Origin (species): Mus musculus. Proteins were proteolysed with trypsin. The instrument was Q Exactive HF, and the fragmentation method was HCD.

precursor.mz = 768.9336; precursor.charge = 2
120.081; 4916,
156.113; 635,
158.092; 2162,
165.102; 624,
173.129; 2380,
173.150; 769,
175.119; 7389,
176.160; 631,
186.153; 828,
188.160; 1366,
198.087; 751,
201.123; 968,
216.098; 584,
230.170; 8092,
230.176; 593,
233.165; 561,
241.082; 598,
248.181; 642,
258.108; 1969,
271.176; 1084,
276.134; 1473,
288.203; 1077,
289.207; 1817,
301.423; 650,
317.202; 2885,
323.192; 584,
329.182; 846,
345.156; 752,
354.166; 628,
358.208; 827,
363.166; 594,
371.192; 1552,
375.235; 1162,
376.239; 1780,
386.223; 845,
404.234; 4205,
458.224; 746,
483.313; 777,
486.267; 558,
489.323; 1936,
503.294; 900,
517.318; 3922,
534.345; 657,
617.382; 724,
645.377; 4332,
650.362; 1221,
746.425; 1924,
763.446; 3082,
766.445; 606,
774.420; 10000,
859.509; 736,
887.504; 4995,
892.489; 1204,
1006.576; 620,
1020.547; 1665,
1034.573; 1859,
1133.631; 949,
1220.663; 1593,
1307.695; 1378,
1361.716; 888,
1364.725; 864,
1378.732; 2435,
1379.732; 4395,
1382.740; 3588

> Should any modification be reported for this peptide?
Yes, report a TMT 6/10/11-plex tag on the N-terminus.

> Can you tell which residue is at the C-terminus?
R, that is, arginine.

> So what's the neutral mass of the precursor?
A neutral mass of 1535.853 Da follows from (m/z − 1.00728) × 2.

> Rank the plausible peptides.
[+229.1629]-SSIQELFQSIR
P(correct): 0.99
Other possibilities: -

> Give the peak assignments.
| m/z | ion |
|---|---|
| 120.081 | immonium F |
| 158.092 | y1-NH3 |
| 173.129 | int. SI-CO |
| 175.119 | y1 |
| 198.087 | int. QS-H2O |
| 201.123 | int. SI |
| 216.098 | int. QS |
| 230.170 | cleaved tag |
| 258.108 | int. QE |
| 271.176 | y2-NH3 |
| 276.134 | int. FQ |
| 288.203 | y2 |
| 289.207 | a1 |
| 317.202 | b1 |
| 329.182 | int. SIQ |
| 345.156 | int. FQS-H2O |
| 358.208 | y3-NH3 |
| 363.166 | int. FQS |
| 371.192 | int. IQE |
| 375.235 | y3 |
| 376.239 | a2 |
| 386.223 | b2-H2O |
| 404.234 | b2 |
| 458.224 | int. SIQE |
| 486.267 | y4-NH3 |
| 489.323 | a3 |
| 503.294 | y4 |
| 517.318 | b3 |
| 617.382 | a4 |
| 645.377 | b4 |
| 650.362 | y5 |
| 746.425 | y6-NH3 |
| 763.446 | y6 |
| 774.420 | b5 |
| 859.509 | a6 |
| 887.504 | b6 |
| 892.489 | y7 |
| 1006.576 | a7 |
| 1020.547 | y8 |
| 1034.573 | b7 |
| 1133.631 | y9 |
| 1220.663 | y10 |

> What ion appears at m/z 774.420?
The ion at m/z 774.420 is b5, corresponding to the first 5 residues (SSIQE), charge 1+.

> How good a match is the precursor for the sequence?
Referenced to the computed m/z of 768.9328, the error is +1.0 ppm.

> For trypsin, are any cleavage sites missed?
The peptide contains none.